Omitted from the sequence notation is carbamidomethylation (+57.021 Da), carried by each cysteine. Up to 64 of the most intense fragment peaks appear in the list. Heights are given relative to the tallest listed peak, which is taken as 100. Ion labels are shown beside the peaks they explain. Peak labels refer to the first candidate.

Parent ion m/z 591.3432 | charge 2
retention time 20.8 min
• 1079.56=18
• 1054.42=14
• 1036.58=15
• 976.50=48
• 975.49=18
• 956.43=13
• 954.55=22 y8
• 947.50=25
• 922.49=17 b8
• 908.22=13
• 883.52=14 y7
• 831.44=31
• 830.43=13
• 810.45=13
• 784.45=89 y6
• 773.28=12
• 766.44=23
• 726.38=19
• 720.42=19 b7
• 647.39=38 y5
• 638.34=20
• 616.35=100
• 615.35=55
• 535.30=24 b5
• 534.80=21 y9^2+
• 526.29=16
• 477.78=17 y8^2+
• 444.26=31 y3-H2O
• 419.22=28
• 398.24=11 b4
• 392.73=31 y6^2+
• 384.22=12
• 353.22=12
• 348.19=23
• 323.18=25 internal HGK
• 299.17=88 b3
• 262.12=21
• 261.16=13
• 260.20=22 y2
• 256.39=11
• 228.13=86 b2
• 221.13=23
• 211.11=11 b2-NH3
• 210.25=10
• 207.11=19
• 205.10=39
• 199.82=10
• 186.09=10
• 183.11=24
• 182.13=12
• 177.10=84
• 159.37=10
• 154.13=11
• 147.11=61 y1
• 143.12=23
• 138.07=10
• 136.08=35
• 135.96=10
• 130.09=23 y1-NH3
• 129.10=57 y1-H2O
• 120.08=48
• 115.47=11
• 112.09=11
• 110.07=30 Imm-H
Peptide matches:
1. LNAVHGKW(ox)LK (90%)
Elemental formula: C55H88N16O13
Monoisotopic mass: 1180.6717 Da
Precursor mass error: +0.1 ppm
Intensity explained: 43%
Backbone bonds with an ion: 8 of 9
Organism: Flavobacterium johnsoniae
Precursor neutral mass: 1180.672 Da
Order not fixed by the main ion series: G6-K7

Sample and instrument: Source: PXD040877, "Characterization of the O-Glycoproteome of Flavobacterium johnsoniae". The sample analysed here came from Flavobacterium johnsoniae UW101. Conditions of this sample: strain: UW101; extract: SDS-PAGE gel bands, trypsin digest. The proteins were cleaved with trypsin. The mass spectrometer was Orbitrap Fusion Lumos.